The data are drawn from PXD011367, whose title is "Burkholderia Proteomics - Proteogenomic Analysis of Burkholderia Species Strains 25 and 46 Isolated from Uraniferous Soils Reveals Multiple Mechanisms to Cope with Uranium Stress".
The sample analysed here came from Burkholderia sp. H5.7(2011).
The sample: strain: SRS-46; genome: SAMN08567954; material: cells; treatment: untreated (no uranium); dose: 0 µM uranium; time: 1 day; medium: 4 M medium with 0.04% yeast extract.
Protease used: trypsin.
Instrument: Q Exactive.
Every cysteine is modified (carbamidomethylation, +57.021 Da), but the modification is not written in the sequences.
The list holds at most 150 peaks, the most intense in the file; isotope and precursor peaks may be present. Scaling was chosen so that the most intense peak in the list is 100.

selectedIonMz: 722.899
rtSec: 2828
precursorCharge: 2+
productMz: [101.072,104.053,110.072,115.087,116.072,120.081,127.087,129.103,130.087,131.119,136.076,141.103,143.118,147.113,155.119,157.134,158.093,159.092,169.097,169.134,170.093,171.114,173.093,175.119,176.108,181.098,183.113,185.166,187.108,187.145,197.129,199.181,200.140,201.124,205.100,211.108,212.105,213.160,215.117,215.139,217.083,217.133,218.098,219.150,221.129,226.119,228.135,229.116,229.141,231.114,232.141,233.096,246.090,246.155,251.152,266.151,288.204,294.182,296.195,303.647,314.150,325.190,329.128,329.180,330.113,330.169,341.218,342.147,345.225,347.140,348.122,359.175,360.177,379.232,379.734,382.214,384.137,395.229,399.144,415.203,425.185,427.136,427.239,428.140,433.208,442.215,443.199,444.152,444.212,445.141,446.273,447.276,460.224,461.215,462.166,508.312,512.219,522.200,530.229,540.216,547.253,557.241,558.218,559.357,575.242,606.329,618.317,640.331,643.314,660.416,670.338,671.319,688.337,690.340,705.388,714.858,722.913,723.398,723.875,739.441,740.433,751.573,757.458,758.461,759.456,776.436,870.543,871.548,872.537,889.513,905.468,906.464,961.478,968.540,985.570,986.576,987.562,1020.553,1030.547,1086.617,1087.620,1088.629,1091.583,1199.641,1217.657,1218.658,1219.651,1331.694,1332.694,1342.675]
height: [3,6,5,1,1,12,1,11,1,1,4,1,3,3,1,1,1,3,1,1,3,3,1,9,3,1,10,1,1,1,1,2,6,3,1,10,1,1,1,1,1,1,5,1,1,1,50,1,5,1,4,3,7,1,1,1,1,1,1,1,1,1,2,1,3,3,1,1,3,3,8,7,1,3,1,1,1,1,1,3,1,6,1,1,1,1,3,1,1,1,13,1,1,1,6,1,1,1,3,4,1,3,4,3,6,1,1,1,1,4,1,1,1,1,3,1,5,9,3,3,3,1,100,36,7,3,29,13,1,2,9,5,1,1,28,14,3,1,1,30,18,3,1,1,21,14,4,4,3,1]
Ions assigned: 175.119 y1 +R, 232.141 y2 +G, 345.225 y3 +L, 446.273 y4 +T, 559.357 y5 +I, 757.458 y7 +PT, 379.232 y7^2, 870.543 y8 +L, 985.570 y9 +D, 1086.617 y10 +T, 1217.657 y11 +M, 1331.694 y12 +N, 228.135 b2 +IN, 359.175 b3 +M, 460.224 b4 +T, 688.337 b6 +DL, 158.093 y1-NH3, 215.117 y2-NH3, 739.441 y7-H2O, 740.433 y7-NH3, 968.540 y9-NH3, 1199.641 y11-H2O, 211.108 b2-NH3, 342.147 b3-NH3, 442.215 b4-H2O, 443.199 b4-NH3, 557.241 b5-H2O, 558.218 b5-NH3, 200.140 a2, 143.118 internal-LG-CO, 171.114 internal-LG, 187.145 internal-TI-CO, 197.129 internal-TI-H2O, 205.100 internal-MT-CO, 215.139 internal-TI, 217.083 internal-TD, 218.098 internal-NM-CO, 233.096 internal-MT, 246.090 internal-NM, 329.128 internal-NMT-H2O, 330.113 internal-MTD-H2O, 330.169 internal-TDL, 347.140 internal-NMT, 348.122 internal-MTD, 462.166 internal-NMTD, 104.053 immonium M, 229.141 b2 M+1, 360.177 b3 M+1, 379.734 y7^2 M+1, 447.276 y4 M+1, 758.461 y7 M+1, 871.548 y8 M+1, 986.576 y9 M+1, 1087.620 y10 M+1, 1088.629 y10 M+2, 1218.658 y11 M+1, 1219.651 y11 M+2, 1332.694 y12 M+1
Ranking:
  INMTDLPTITLGR (secure, 99%)
Share of listed intensity explained: 71%
Bonds covered: 11 of 12
Order taken from the database: P7-T8